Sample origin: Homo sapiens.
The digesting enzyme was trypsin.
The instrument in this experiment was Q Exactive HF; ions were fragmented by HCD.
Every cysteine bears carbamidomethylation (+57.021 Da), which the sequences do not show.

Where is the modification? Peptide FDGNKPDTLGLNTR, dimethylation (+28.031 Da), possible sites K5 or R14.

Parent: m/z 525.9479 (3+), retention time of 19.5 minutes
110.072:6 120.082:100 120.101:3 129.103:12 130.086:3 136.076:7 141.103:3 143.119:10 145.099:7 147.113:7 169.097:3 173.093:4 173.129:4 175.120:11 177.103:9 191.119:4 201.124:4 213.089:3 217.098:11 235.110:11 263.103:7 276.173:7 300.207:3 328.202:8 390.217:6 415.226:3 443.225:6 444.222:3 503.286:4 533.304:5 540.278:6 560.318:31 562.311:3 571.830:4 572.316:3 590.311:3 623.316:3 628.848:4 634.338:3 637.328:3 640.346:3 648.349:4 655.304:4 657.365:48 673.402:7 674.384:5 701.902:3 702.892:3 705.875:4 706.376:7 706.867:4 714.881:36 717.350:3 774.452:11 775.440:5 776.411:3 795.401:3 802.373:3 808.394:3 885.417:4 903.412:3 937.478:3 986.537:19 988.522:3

y1 at 175.120, y5 at 560.318 and y9 at 986.537: consistent with K5, not with R14. FDGNK[Dimethyl]PDTLGLNTR, with K5 as the site.

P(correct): 90%
Labelled peaks: y1 +R 175.120, y3 +NT 390.217, y4 +L 503.286, y5 +G 560.318, y6 +L 673.402, y7 +T 774.452, y9 +PD 986.537, y10^2 +K[Dimethyl] 571.830, y11^2 +N 628.848, y12^2 +G 657.365, y13^2 +D 714.881, b2 +FD 263.103, b7 802.373, b8 +T 903.412, y6-H2O^2 328.202, y12-H2O^2 648.349, y13-H2O^2 705.875, y13-NH3^2 706.376, b8-H2O 885.417, a2 235.110, PD internal 213.089, DGNK[Dimethyl] internal 443.225, imm. F 120.082